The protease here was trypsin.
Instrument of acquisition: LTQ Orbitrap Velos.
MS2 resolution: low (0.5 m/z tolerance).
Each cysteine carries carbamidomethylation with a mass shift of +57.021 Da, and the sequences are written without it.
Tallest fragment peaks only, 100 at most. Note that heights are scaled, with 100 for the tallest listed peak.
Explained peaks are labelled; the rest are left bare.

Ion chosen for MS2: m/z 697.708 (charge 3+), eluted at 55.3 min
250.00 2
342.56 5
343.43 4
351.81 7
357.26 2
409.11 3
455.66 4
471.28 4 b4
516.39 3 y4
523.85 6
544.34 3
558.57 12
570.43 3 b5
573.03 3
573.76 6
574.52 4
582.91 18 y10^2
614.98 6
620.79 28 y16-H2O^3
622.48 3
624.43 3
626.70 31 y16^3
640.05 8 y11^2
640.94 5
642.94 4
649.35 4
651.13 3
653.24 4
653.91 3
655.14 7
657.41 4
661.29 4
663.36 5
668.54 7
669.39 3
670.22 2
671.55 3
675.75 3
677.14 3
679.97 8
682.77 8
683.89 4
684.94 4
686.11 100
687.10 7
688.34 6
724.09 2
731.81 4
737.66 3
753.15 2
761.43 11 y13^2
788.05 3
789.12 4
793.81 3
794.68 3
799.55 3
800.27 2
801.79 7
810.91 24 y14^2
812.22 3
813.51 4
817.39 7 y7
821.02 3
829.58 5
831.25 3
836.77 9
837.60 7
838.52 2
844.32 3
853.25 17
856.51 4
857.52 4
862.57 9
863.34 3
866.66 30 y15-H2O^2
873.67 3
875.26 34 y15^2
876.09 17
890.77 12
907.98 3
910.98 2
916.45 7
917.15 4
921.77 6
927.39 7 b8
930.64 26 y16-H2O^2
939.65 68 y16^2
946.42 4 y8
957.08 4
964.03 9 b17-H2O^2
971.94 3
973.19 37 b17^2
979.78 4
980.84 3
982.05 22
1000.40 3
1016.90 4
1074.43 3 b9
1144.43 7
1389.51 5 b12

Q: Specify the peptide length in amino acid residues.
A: A total of 18 residues.

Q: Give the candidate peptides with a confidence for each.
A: NVKEVLEDFAEDGEKKIK
Conf.: 0.99

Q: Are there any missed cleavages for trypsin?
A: 3; cleavage was missed after K3, K15 and K16.